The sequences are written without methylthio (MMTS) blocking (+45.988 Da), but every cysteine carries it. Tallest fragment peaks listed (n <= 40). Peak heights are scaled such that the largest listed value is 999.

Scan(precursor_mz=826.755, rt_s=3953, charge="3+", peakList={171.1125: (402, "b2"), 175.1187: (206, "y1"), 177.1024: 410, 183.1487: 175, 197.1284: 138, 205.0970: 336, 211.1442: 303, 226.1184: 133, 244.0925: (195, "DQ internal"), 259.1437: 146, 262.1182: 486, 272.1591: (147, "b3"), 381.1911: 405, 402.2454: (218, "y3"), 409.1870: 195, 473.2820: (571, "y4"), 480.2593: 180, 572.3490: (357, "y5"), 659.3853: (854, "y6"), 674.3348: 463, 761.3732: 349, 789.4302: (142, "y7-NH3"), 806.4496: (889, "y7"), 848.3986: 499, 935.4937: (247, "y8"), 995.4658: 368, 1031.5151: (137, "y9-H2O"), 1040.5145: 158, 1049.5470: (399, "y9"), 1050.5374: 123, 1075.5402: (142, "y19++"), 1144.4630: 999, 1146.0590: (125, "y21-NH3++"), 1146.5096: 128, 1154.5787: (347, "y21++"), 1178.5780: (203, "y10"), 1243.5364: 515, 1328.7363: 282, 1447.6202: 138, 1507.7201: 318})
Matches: {"AVTGASDQLKSELENEFSVALNR": "firm"}
Calculated mass: 2477.2398 Da
Explained intensity: 44%
Bonds covered: 12 of 22
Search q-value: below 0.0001
Protein: Uncharacterized protein LOC103519237 (LOC103519237, A0A1S3DJX7)
Location: 51-73
Neutral mass: 2477.243 Da

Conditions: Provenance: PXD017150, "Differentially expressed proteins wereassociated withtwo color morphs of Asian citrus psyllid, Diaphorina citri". Sample species: Diaphorina citri. Enzyme: trypsin. Instrument for these spectra: Q Exactive.